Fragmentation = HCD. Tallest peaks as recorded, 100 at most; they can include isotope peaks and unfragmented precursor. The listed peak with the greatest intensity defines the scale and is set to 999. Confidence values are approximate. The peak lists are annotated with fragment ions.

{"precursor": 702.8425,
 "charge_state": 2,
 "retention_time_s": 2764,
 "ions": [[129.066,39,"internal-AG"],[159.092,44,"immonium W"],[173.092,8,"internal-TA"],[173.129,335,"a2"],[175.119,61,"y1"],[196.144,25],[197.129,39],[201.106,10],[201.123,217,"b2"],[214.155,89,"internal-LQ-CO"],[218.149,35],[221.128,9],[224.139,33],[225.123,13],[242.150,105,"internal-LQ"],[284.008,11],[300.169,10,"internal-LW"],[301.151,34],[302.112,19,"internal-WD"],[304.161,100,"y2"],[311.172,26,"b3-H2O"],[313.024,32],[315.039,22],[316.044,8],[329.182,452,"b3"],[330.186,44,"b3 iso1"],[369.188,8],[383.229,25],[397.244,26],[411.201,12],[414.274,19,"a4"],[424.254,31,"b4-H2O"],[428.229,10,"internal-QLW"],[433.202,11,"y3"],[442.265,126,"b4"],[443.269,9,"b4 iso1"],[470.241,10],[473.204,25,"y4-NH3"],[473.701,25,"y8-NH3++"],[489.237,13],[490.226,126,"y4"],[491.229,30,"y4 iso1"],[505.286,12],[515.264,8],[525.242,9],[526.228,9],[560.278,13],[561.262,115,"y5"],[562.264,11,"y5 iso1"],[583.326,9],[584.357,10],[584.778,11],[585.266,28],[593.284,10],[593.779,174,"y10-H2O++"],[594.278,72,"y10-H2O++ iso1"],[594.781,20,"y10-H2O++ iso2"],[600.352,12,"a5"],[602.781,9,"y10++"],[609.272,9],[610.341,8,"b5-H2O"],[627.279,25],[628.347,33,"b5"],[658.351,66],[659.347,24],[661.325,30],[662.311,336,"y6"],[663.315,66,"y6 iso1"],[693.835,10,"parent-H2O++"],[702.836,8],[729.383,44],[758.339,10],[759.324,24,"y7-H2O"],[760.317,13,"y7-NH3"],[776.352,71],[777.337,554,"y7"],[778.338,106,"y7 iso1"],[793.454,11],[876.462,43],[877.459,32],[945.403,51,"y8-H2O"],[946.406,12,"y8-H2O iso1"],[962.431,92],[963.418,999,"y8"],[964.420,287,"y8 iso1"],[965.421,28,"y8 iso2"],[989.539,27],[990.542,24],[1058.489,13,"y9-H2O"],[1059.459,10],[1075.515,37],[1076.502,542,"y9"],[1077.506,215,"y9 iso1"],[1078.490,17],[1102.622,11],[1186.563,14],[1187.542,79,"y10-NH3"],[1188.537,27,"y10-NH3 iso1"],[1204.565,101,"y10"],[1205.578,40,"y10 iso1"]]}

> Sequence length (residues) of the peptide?
12 residues in total.

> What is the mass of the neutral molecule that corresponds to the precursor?
A neutral mass of 1403.670 Da follows from (m/z − 1.00728) × 2.

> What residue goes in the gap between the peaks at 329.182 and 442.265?
Gap 113.083: leucine or isoleucine (L/I), residue mass 113.084.

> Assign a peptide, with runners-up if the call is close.
SLQLWDTAGQ(+0.98)ER
Assignment confidence: 99%

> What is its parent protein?
Ras-related protein Rab-34 (RAB34, Q9BZG1), residues 102 to 113.

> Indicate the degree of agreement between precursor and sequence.
theoretical_mz=702.8413; error=+1.7 ppm.